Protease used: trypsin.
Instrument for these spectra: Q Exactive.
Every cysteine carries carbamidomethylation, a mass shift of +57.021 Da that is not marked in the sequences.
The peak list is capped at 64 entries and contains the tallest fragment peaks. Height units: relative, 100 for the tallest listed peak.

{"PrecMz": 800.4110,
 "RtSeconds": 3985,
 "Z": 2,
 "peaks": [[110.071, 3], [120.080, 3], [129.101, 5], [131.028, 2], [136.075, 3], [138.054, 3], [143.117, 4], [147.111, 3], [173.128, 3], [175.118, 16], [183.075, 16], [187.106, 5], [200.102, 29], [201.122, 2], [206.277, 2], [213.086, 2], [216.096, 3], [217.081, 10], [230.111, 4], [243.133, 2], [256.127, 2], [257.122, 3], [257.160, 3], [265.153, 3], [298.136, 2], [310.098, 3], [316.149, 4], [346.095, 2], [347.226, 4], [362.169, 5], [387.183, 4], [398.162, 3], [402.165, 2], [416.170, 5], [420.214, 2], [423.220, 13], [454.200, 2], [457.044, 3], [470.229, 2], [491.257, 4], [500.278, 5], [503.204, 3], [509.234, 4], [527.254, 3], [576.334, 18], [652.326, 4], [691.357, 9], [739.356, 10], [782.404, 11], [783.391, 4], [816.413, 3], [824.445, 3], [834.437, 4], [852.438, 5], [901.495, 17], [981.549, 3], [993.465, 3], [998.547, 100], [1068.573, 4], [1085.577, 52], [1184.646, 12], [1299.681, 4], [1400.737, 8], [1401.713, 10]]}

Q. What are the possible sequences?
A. AQTDVSPPLDTQSIK
Chance of being right: 0.99

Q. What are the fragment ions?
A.
129.101 y1-H2O
147.111 y1
173.128 int SI-CO
183.075 b2-NH3
187.106 int VS
200.102 b2
201.122 int SI
216.096 int QS
217.081 int TD
230.111 int QT
298.136 int TDV-H2O
316.149 int TDV
347.226 y3
398.162 b4-H2O
416.170 b4
423.220 int PPLD
576.334 y5
652.326 int PPLDTQ
691.357 y6
901.495 y8
998.547 y9
1085.577 y10
1184.646 y11
1299.681 y12

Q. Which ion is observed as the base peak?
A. The m/z 998.547 peak is y9, meaning the last 9 residues (PPLDTQSIK), charge 1+.

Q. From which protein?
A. YCS4 (MEDL_4123, A0A8S3Q3H2), residues 680 to 694 (not unique: other genes encoding it, 2).

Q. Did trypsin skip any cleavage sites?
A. None.